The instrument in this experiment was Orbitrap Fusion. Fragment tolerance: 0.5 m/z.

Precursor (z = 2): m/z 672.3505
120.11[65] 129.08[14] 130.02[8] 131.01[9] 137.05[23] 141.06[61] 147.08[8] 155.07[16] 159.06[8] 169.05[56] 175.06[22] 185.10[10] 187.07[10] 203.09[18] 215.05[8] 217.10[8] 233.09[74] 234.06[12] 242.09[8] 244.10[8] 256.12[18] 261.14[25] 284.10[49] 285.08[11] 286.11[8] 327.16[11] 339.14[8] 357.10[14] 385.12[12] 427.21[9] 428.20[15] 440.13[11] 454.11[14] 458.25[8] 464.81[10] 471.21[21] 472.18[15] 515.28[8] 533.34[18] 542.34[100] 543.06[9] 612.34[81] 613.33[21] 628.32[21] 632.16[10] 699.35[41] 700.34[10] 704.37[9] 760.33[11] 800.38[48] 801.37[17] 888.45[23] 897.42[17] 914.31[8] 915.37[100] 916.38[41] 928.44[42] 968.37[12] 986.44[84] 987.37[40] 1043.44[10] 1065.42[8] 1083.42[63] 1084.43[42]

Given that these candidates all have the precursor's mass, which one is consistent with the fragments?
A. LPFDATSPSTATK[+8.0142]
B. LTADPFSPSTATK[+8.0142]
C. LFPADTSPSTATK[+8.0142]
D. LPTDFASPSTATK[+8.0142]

C. How many b and y ions match? 10 for A, 11 for B, 14 for C and 9 for D.

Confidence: near certain
Assigned peaks: 915.37 (y(9)), 542.34 (y(11)^2+), 986.44 (y(10)), 612.34 (y(6)), 233.09 (a(2)), 120.11 (immonium F), 1083.42 (y(11)), 800.38 (y(8)), 1084.43 (y(11) isotope), 699.35 (y(7)), 987.37 (y(10) isotope), 261.14 (b(2)), 137.05 (y(1)-18), 888.45 (a(9)), 613.33 (y(6) isotope), 256.12 (y(2)), 801.37 (y(8) isotope), 897.42 (y(9)-18), 155.07 (y(1)), 428.20 (y(4)), 327.16 (y(3)), 700.34 (y(7) isotope), 704.37 (a(7)), 458.25 (y(9)^2+), 515.28 (y(5))